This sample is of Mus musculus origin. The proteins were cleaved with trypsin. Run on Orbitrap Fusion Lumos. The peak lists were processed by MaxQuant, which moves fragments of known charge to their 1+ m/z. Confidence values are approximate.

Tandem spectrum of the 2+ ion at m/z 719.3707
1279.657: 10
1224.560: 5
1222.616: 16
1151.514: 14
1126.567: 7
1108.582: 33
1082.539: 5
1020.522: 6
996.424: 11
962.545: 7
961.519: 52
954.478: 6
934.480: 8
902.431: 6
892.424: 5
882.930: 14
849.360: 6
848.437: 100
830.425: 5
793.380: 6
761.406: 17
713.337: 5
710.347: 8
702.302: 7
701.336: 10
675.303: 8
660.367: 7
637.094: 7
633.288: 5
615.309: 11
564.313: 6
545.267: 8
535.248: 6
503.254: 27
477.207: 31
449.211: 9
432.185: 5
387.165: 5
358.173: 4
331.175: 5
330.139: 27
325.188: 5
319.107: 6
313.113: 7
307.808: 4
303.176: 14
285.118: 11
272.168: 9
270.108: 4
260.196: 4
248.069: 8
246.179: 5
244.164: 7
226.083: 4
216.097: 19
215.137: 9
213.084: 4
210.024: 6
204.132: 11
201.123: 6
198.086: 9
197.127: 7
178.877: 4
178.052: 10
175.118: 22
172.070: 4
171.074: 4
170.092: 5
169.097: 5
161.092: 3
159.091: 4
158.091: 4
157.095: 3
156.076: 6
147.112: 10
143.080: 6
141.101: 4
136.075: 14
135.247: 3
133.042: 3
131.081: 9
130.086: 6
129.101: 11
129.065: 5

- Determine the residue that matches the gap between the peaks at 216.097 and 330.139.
  Spacing 114.042 -> asparagine (N), residue mass 114.043.

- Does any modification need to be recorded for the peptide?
  Yep: carbamidomethylation on the N-terminus.

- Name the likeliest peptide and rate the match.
  [+57.0215]-TGNFISTSTSLPR
Certainty: strong, 85%

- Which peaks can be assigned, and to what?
  175.118 is y1+, 272.168 is y2+, 660.367 is y6+, 761.406 is y7+, 848.437 is y8+, 961.519 is y9+, 1108.582 is y10+, 1222.616 is y11+, 1279.657 is y12+, 216.097 is b2+, 330.139 is b3+, 477.207 is b4+, 158.091 is y1-NH3+, 830.425 is y8-H2O+, 198.086 is b2-H2O+, 313.113 is b3-NH3+, 131.081 is a1+, 449.211 is a4+, 710.347 is prec-H2O++, 172.070 is int(GN), 201.123 is int(IS)

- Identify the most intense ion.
  m/z 848.437, ion y8+, the last 8 residues (STSTSLPR), charge 1+.

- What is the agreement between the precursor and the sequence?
  A theoretical m/z of 719.3703 puts the error at +0.6 ppm.

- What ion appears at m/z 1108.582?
  The ion observed at m/z 1108.582 is y10+. It represents the last 10 residues (FISTSTSLPR), charge 1+.